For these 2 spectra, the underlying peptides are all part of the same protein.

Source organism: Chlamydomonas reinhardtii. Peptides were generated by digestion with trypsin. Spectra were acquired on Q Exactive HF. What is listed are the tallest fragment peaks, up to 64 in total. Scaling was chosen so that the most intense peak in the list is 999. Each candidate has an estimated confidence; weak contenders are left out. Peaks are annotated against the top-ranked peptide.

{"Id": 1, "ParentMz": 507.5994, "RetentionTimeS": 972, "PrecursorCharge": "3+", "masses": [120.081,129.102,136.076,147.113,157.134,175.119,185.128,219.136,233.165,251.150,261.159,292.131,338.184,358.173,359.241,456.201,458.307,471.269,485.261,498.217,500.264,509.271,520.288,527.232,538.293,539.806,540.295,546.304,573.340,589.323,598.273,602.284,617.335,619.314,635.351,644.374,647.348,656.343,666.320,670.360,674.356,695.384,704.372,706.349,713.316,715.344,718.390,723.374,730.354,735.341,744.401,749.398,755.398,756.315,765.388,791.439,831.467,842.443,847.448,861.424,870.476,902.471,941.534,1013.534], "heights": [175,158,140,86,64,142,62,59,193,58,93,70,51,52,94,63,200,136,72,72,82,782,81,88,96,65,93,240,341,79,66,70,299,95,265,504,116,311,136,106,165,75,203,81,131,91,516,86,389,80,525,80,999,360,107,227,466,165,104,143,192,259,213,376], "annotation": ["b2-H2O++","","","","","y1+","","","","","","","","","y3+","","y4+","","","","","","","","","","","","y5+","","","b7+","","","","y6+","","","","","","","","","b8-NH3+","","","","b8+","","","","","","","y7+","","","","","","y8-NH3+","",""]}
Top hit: KQSGGSGQFADVAIR [very high]

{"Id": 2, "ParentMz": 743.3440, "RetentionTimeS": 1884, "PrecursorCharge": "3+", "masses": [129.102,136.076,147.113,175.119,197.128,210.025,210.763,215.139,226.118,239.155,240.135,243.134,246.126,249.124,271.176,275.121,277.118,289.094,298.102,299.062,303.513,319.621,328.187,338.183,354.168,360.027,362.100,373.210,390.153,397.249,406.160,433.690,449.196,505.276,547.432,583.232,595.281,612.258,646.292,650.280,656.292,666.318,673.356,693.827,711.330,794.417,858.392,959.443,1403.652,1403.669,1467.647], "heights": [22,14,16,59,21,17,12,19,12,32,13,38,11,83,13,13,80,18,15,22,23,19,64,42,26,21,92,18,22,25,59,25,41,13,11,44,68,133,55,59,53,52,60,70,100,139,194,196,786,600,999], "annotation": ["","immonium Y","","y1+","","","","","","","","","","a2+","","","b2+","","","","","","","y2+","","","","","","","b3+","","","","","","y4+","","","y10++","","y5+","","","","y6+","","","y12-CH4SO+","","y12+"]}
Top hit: FEELEIPADM(ox)QDKAQEYR [very high]

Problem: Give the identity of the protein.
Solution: Elongation factor G, chloroplastic (CHLRE_02g076250v5, A0A2K3E076).

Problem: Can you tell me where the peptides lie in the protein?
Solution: FEELEIPADMQDKAQEYR (273-290), KQSGGSGQFADVAIR (577-591).

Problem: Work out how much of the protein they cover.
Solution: They cover 33 of 776 residues (4%).